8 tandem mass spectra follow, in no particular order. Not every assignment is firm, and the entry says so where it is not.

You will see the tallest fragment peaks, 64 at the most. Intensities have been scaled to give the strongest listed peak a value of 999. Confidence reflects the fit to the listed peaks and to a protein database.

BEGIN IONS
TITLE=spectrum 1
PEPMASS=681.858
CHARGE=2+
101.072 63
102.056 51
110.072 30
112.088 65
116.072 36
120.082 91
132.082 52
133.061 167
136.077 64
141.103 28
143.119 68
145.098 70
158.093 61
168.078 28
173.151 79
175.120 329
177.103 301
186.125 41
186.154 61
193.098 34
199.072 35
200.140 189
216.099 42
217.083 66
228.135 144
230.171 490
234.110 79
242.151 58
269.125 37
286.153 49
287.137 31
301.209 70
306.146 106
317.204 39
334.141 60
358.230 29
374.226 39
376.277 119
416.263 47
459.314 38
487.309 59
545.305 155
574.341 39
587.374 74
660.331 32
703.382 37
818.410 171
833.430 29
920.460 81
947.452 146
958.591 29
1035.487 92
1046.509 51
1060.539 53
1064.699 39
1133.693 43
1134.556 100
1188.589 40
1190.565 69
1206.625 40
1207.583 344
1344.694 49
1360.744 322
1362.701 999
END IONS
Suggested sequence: (+229.16)-SGLSEDEIQR
Certainty: 0.99
Other possibilities: none in contention
Bond coverage: 9 of 9
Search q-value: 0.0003
Matched peaks:
175.120  y1
416.263  y3
545.305  y4
660.331  y5
1046.509  y9
317.204  b1
374.226  b2
487.309  b3
574.341  b4
703.382  b5
818.410  b6
947.452  b7
1060.539  b8
1188.589  b9
158.093  y1-NH3
286.153  y2-NH3
459.314  a3
1362.701  parent
101.072  imm(Q)
102.056  imm(E)
112.088  imm(R-NH3)
230.171  whole tag

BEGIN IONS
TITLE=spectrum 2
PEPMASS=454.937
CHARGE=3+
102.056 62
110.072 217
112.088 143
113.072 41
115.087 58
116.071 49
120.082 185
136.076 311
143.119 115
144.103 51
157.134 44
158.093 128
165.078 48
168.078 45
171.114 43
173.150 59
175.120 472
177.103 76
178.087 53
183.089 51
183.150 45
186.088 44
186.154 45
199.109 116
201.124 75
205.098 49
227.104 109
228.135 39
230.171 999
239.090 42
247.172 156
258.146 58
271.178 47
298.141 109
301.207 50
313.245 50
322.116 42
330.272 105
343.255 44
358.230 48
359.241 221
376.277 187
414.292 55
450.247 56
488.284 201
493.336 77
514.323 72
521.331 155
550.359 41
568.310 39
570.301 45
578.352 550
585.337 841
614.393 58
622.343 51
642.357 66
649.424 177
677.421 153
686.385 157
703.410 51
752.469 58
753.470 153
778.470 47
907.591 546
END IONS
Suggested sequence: K(+229.16)YGVTPEALR
Certainty: 0.95
Other possibilities: none in contention
Bond coverage: 7 of 9
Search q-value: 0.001
Matched peaks:
175.120  y1
359.241  y3
488.284  y4
585.337  y5
686.385  y6
521.331  b2
578.352  b3
677.421  b4
778.470  b5
158.093  y1-NH3
271.178  y2-NH3
568.310  y5-NH3
330.272  a1
493.336  a2
550.359  a3
649.424  a4
171.114  internal-TP-CO
199.109  internal-TP
201.124  internal-VT
227.104  internal-PE
258.146  internal-GVT
298.141  internal-PEA
102.056  imm(E)
112.088  imm(R-NH3)
136.076  imm(Y)
230.171  whole tag

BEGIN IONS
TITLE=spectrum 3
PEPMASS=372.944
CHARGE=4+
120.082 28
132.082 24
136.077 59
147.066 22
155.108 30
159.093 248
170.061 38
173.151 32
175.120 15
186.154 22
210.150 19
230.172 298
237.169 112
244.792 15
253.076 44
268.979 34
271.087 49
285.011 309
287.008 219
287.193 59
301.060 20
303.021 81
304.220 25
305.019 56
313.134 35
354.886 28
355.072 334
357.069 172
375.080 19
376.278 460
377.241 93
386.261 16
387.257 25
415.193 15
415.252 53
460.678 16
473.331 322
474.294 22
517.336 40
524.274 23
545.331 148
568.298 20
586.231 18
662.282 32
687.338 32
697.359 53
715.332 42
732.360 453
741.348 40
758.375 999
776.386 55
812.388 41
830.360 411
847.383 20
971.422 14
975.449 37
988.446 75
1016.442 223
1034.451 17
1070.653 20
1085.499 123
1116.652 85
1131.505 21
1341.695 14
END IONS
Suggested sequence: (+229.16)-GQVYDWPK(+229.16) plus a calcium ion in place of two protons (+37.947 Da), site not determined
Certainty: 0.90
Other possibilities: none in contention
Matched peaks:
376.278  y1
473.331  y2
237.169  y2++
812.388  y4
975.449  y5
287.193  b1
415.252  b2
830.360  b5
1016.442  b6
387.257  a2
988.446  a6
136.077  imm(Y)
159.093  imm(W)
230.172  whole tag

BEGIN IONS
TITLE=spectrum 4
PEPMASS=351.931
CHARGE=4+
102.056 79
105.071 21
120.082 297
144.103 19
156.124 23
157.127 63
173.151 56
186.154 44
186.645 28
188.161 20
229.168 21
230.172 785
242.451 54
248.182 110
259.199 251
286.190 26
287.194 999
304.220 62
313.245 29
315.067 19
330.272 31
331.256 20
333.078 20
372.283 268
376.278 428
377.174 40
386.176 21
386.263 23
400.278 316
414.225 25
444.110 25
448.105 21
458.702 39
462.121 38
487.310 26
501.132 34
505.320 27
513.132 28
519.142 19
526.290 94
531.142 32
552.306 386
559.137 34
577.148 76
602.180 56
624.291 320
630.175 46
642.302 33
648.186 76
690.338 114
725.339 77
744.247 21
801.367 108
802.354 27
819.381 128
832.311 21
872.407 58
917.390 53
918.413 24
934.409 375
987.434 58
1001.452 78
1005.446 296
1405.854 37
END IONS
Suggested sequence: (+229.16)-GLADEFEK(+229.16) and a calcium ion in place of two protons (+37.947 Da), position not fixed by the fragments
Certainty: 0.90
Other possibilities: none in contention
Matched peaks:
376.278  y1
505.320  y2
819.381  y4
934.409  y5
1005.446  y6
287.194  b1
400.278  b2
487.310  y2-H2O
801.367  y4-H2O
802.354  y4-NH3
917.390  y5-NH3
458.702  y5-H2O++
987.434  y6-H2O
259.199  a1
372.283  a2
315.067  internal-E(+37.95)F
444.110  internal-E(+37.95)FE
501.132  internal-ADE(+37.95)F
559.137  internal-DE(+37.95)FE
102.056  imm(E)
120.082  imm(F)
230.172  whole tag

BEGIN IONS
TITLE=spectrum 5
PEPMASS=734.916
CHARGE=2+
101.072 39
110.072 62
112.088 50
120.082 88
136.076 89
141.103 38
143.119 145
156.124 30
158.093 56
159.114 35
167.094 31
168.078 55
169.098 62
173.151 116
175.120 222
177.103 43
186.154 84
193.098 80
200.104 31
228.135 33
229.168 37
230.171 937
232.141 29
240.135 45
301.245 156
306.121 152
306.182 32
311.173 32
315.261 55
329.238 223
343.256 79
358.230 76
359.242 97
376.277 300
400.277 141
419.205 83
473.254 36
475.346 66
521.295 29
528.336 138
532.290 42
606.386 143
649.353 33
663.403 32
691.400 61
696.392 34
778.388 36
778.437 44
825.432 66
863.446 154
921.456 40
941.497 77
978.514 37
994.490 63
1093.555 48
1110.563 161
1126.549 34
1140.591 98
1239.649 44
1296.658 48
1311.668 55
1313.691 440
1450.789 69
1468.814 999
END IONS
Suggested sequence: (+229.16)-VAQYGDMVK(+229.16)
Certainty: 0.99
Other possibilities: none in contention
Bond coverage: 7 of 8
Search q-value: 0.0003
Matched peaks:
376.277  y1
475.346  y2
606.386  y3
778.437  y5
941.497  y6
1140.591  y8
329.238  b1
400.277  b2
528.336  b3
691.400  b4
863.446  b6
994.490  b7
1093.555  b8
301.245  a1
663.403  a4
101.072  imm(Q)
136.076  imm(Y)
230.171  whole tag

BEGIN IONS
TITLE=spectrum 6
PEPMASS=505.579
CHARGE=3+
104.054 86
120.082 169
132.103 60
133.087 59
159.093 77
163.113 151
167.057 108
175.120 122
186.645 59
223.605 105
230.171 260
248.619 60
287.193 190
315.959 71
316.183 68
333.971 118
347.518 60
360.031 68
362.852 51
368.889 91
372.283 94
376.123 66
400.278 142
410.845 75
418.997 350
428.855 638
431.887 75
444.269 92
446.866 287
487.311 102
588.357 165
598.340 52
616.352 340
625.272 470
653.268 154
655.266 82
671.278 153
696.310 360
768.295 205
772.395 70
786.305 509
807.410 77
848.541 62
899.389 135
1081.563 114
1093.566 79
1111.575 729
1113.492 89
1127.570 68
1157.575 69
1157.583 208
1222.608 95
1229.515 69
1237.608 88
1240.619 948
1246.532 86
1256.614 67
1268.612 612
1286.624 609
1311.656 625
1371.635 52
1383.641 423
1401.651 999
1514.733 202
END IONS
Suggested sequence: no confident match

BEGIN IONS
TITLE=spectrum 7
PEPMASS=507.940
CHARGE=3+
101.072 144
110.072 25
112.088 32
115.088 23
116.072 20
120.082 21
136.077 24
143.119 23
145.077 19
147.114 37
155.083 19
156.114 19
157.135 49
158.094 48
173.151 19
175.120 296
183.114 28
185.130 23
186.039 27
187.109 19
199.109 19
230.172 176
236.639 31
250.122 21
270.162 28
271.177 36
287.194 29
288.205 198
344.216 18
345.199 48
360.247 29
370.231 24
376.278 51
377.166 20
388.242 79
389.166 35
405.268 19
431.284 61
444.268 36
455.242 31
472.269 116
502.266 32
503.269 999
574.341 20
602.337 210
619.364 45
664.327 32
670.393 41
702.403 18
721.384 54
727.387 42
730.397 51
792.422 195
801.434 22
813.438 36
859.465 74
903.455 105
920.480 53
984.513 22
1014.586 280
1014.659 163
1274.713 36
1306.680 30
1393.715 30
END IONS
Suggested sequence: (+229.16)-DVASHYSSGVLR with an M+2 precursor
Certainty: 0.80
Other possibilities: something else, probability 0.20
Matched peaks:
175.120  y1
288.205  y2
345.199  b1
444.268  b2
602.337  b4
158.094  y1-NH3
271.177  y2-NH3
721.384  b5-H2O
574.341  a4
110.072  imm(H)
112.088  imm(R-NH3)
136.077  imm(Y)
230.172  whole tag

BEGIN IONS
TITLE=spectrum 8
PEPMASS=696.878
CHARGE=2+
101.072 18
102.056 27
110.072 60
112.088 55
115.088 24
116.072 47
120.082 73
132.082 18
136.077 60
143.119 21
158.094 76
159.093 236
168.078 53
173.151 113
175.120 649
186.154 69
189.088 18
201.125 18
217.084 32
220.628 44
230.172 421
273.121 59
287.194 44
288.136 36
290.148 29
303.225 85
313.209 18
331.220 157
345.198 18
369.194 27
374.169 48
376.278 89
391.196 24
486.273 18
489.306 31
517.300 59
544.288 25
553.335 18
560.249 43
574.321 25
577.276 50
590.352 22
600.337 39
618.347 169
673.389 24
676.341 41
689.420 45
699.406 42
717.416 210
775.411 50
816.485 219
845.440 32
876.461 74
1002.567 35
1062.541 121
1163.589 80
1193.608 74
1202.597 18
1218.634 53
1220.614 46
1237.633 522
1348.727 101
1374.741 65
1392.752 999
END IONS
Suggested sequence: (+229.16)-TWTVVWTDR
Certainty: 0.99
Other possibilities: none in contention
Bond coverage: 8 of 8
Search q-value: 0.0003
Matched peaks:
175.120  y1
290.148  y2
391.196  y3
577.276  y4
676.341  y5
775.411  y6
876.461  y7
1062.541  y8
331.220  b1
517.300  b2
618.347  b3
717.416  b4
816.485  b5
1002.567  b6
1218.634  b8
158.094  y1-NH3
273.121  y2-NH3
374.169  y3-NH3
560.249  y4-NH3
600.337  b3-H2O
699.406  b4-H2O
303.225  a1
489.306  a2
590.352  a3
689.420  a4
1392.752  parent
189.088  internal-TD-CO
201.125  internal-TV
217.084  internal-TD
288.136  internal-WT
486.273  internal-WTVV
112.088  imm(R-NH3)
159.093  imm(W)
230.172  whole tag

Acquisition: Source organism: Cupriavidus necator H16. Cleavage enzyme: trypsin. Spectra from Q Exactive. Peaks come from MaxQuant's processed lists, in which most multiply charged fragments are given as 1+.